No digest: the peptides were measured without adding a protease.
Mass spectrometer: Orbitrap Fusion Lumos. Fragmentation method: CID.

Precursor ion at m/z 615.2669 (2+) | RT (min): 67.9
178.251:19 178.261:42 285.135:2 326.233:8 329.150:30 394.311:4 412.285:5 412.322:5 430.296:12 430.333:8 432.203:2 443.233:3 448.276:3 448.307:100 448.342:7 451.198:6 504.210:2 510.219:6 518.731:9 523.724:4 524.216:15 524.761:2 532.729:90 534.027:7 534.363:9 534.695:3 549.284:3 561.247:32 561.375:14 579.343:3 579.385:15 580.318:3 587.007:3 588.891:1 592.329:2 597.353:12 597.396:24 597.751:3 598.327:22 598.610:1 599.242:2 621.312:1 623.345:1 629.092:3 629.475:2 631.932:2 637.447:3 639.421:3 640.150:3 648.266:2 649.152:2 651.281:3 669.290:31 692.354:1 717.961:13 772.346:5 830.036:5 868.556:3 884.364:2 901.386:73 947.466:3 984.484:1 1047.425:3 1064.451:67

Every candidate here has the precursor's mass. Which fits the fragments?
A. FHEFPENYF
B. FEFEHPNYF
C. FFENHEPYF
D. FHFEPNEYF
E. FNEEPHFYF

D (FHFEPNEYF). Matched b and y ions by option: 8 for A, 5 for B, 5 for C, 10 for D and 5 for E.

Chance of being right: 0.99
Peaks accounted for:
285.135  b2
329.150  y2
432.203  b3
451.198  b7(2+)
504.210  int(PNEY)
523.724  b8-H2O(2+)
524.216  b8-NH3(2+)
532.729  b8(2+)
561.247  b4
651.281  y5-H2O
669.290  y5
772.346  b6
884.364  b7-NH3
901.386  b7
1047.425  b8-NH3
1064.451  b8